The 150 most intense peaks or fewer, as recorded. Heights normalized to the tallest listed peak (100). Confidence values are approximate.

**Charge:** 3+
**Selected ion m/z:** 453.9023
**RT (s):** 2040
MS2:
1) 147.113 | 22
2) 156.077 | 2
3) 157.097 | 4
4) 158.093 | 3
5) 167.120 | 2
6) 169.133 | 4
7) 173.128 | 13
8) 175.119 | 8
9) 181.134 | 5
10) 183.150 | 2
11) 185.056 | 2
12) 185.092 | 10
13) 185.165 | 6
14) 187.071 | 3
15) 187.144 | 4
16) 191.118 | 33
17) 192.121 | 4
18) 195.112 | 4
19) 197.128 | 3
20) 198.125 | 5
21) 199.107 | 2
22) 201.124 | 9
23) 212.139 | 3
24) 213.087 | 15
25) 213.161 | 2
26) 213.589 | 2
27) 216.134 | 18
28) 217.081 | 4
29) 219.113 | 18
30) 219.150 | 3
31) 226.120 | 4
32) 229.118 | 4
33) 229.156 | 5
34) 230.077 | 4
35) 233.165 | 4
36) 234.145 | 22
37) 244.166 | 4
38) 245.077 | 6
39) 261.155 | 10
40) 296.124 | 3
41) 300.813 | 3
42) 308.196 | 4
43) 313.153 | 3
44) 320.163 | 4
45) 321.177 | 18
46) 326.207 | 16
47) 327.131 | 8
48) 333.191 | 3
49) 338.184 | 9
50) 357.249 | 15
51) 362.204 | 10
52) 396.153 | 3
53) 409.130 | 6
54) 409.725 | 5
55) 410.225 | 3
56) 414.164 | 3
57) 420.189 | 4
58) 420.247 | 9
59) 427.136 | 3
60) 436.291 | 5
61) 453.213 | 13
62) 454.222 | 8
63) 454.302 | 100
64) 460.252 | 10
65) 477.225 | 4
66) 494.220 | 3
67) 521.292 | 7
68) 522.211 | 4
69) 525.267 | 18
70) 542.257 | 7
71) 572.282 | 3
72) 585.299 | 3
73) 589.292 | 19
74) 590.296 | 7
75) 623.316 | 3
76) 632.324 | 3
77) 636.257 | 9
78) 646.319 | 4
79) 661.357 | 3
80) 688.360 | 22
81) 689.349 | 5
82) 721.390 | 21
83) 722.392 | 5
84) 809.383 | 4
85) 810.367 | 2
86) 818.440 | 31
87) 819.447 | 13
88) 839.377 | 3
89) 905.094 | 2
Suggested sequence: PDNSKPPVYGASK
Confidence in the match: 0.99
PTMs: none
Elemental formula: C60H94N16O20
Precursor error: +1.5 ppm
Bonds covered: 9 of 12
Protein's organism: Rattus norvegicus
Explained peaks:
mz,ion
147.113,y1 +K
234.145,y2 +S
362.204,y4 +GA
525.267,y5 +Y
721.390,y7 +PV
818.440,y8 +P
409.725,y8(2+)
213.087,b2 +PD
327.131,b3 +N
414.164,b4 +S
542.257,b5 +K
320.163,b6(2+) +P
216.134,y2-H2O
623.316,y12-NH3(2+)
396.153,b4-H2O
185.092,a2
410.225,y8(2+) 13C
722.392,y7 13C
819.447,y8 13C

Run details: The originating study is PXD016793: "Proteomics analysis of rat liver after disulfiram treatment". The analysed material came from Rattus norvegicus. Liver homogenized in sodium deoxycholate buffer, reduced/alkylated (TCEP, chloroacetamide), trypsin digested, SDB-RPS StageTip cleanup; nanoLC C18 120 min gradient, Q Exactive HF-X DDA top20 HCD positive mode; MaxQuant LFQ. The sample: strain: Sprague-Dawley; material: liver; treatment: none (standard diet alone); dose: 0 mg/kg body weight; medium: standard diet; time: 12 weeks. The protease used was trypsin. Fragmentation by HCD.